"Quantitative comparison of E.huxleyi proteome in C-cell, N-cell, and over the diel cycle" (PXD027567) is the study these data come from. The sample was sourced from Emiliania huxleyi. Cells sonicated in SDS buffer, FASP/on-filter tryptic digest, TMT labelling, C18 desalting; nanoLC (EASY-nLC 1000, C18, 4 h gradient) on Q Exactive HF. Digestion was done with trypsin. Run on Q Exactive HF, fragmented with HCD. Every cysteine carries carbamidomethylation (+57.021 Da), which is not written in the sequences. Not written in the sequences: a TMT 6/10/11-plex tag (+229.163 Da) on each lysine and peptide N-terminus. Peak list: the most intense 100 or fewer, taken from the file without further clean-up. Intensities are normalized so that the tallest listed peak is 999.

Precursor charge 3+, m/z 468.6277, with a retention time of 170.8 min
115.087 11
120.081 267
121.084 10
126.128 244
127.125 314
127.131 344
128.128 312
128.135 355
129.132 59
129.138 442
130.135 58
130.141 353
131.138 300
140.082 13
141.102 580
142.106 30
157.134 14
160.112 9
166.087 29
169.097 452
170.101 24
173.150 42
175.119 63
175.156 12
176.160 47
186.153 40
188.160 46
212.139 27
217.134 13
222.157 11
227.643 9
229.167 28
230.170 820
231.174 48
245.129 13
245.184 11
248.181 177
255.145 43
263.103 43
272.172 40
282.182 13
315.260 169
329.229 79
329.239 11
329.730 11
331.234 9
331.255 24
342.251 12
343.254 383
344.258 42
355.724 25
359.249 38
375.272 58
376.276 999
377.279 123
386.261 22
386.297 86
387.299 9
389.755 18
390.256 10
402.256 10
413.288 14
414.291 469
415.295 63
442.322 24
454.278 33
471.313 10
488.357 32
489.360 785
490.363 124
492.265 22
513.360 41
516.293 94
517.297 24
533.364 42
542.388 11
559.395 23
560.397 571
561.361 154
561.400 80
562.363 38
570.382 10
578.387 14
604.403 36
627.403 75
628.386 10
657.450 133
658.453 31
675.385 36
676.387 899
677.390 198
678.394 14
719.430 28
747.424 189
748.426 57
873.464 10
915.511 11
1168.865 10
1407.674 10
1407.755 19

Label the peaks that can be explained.
376.276 y1, 489.360 y2, 245.184 y2²⁺, 560.397 y3, 657.450 y4, 329.229 y4²⁺, 343.254 b1, 414.291 b2, 561.361 b3, 676.387 b4, 747.424 b5, 915.511 b7, 359.249 y1-NH3, 542.388 y3-H2O, 315.260 a1, 386.297 a2, 533.364 a3, 719.430 a5, 141.102 int(AP-CO), 169.097 int(AP), 263.103 int(FD), 282.182 int(PAL), 120.081 imm. F, 230.170 whole tag, 126.128 reporter, 127.125 reporter, 127.131 reporter, 128.128 reporter, 128.135 reporter, 129.132 reporter, 129.138 reporter, 130.135 reporter, 130.141 reporter, 131.138 reporter, 121.084 imm. F 13C, 142.106 int(AP-CO) 13C, 170.101 int(AP) 13C, 231.174 whole tag 13C, 329.730 y4²⁺ 13C, 344.258 b1 13C, 377.279 y1 13C, 387.299 a2 13C, 415.295 b2 13C, 490.363 y2 13C, 561.400 y3 13C, 562.363 b3 13C, 658.453 y4 13C, 677.390 b4 13C, 678.394 b4 13C2, 748.426 b5 13C

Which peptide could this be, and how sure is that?
1. LAFDAPALK, almost certain

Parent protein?
Glycerol-3-phosphate dehydrogenase [NAD(+)] (EHUX00137_LOCUS27898, A0A7S3WME9), residues 214 to 222; the same sequence is also encoded elsewhere (other genes: 1).

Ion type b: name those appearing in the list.
b1, b2, b3, b4, b5 and b7.